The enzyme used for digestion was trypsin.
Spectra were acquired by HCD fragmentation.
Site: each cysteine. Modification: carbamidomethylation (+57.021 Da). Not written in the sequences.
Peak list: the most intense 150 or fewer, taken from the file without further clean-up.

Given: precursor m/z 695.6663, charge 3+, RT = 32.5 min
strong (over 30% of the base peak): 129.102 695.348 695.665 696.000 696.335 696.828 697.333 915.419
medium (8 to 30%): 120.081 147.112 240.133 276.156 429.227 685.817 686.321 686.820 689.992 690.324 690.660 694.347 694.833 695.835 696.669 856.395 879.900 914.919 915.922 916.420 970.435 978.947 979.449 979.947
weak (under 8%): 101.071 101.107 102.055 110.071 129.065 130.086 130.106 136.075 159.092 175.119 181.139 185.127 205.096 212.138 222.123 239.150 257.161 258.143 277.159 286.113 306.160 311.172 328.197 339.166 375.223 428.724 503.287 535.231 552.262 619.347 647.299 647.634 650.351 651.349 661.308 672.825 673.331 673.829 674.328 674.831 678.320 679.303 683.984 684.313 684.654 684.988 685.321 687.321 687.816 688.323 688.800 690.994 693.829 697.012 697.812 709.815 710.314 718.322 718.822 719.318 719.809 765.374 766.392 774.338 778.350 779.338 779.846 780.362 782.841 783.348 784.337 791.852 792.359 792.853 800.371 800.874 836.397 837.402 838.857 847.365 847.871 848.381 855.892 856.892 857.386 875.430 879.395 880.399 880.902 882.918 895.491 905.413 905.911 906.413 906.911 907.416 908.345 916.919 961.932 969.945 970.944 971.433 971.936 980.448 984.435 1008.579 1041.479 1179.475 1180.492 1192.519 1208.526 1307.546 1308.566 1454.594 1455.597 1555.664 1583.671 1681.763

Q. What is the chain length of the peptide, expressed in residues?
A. Residues: 17.

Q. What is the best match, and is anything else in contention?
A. KQASIYRDENDDFQVEK
Estimated confidence: almost certain, 99%

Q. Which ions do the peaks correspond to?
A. y1 +K (147.112) | y2 +E (276.156) | y3 +V (375.223) | y4 +Q (503.287) | y5 +F (650.351) | y6 +D (765.374) | y11^2 (697.812) | y12^2 +Y (779.338) | y14^2 +SI (879.395) | y15^2 +A (914.919) | y16^2 +Q (978.947) | b2 +KQ (257.161) | b3 +A (328.197) | b12^2 (718.322) | b13^2 +F (791.852) | b14^2 +Q (855.892) | b15^2 +V (905.413) | b16^2 +E (969.945) | y1-H2O (129.102) | y1-NH3 (130.086) | y2-H2O (258.143) | y11-H2O^2 (688.800) | y15-H2O^2 (905.911) | y16-NH3^2 (970.435) | b2-H2O (239.150) | b2-NH3 (240.133) | b2-H2O^2 (120.081) | b3-NH3 (311.172) | b12-NH3^2 (709.815) | b13-H2O^2 (782.841) | b13-NH3^2 (783.348) | b14-NH3^2 (847.365) | a1 (101.107) | parent-NH3^3 (689.992) | parent^3 (695.665) | immonium Q (101.071) | immonium E (102.055) | immonium Y (136.075) | y1-H2O iso1 (130.106) | y2 iso1 (277.159) | y5 iso1 (651.349) | parent-NH3^3 iso1 (690.324) | parent-NH3^3 iso2 (690.660) | parent-NH3^3 iso3 (690.994) | parent^3 iso1 (696.000) | parent^3 iso2 (696.335) | parent^3 iso3 (696.669) | b12-NH3^2 iso1 (710.314) | b12^2 iso1 (718.822) | b12^2 iso2 (719.318) | y12^2 iso1 (779.846) | b13^2 iso1 (792.359) | b14-NH3^2 iso1 (847.871) | b14^2 iso1 (856.395) | b14^2 iso2 (856.892) | y14^2 iso1 (879.900) | y14^2 iso2 (880.399) | y14^2 iso3 (880.902) | y15-H2O^2 iso1 (906.413) | y15-H2O^2 iso2 (906.911) | y15-H2O^2 iso3 (907.416) | y15^2 iso1 (915.419) | y15^2 iso2 (915.922) | y15^2 iso3 (916.420) | y16-NH3^2 iso1 (970.944) | y16^2 iso1 (979.449) | y16^2 iso2 (979.947) | y16^2 iso3 (980.448)

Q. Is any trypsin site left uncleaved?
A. 2: after K1 and R7.